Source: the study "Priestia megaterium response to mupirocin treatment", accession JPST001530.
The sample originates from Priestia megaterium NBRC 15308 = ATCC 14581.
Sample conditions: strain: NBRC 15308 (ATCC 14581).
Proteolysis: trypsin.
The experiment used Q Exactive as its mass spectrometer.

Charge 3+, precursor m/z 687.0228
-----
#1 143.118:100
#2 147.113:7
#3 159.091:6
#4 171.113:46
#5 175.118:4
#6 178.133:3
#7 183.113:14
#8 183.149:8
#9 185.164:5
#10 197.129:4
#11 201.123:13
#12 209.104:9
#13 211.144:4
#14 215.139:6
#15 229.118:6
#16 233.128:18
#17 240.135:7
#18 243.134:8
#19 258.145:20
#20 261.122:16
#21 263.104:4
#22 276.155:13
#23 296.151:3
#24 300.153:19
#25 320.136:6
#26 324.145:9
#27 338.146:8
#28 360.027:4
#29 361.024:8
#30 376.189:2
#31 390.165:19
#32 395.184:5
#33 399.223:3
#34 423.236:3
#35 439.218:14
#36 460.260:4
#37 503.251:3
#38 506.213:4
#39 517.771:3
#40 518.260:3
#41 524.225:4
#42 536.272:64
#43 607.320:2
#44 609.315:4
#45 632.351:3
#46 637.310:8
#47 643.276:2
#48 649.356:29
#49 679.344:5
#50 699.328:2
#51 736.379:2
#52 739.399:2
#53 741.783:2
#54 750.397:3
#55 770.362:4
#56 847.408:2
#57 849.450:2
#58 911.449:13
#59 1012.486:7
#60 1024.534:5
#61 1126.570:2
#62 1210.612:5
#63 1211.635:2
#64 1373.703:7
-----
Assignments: 147.113 [y1 +K]; 276.155 [y2 +E]; 439.218 [y3 +Y]; 536.272 [y4 +P]; 649.356 [y5 +L]; 911.449 [y7 +FD]; 1024.534 [y8 +L]; 1210.612 [y9 +W]; 171.113 [b2 +GL]; 300.153 [b3 +E]; 399.223 [b4 +V]; 849.450 [b8]; 518.260 [b9²⁺ +W]; 258.145 [y2-H2O]; 143.118 [a2]; 183.149 [internal-LP-CO]; 201.123 [internal-EV-CO]; 209.104 [internal-AH]; 211.144 [internal-LP]; 215.139 [internal-LE-CO]; 229.118 [internal-EV]; 233.128 [internal-PY-CO]; 243.134 [internal-LE]; 261.122 [internal-PY]; 263.104 [internal-FD]; 296.151 [internal-HW-CO]; 320.136 [internal-EAH-H2O]; 324.145 [internal-HW]; 338.146 [internal-EAH]; 376.189 [internal-LFD]; 390.165 [internal-PYE]; 395.184 [internal-AHW]; 503.251 [internal-LPYE]; 524.225 [internal-EAHW]; 159.091 [imm(W)]
Peptide: GLEVIEAHWLFDLPYEK
Certainty: 99%
Molecular formula: C99H143N21O27 | Explained intensity: 80% | Bond coverage: 11 of 16 | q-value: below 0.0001 | Protein match: 1-deoxy-D-xylulose 5-phosphate reductoisomerase (dxr, A0A0B6AY93) | Species: Priestia megaterium | Neutral mass: 2058.047 Da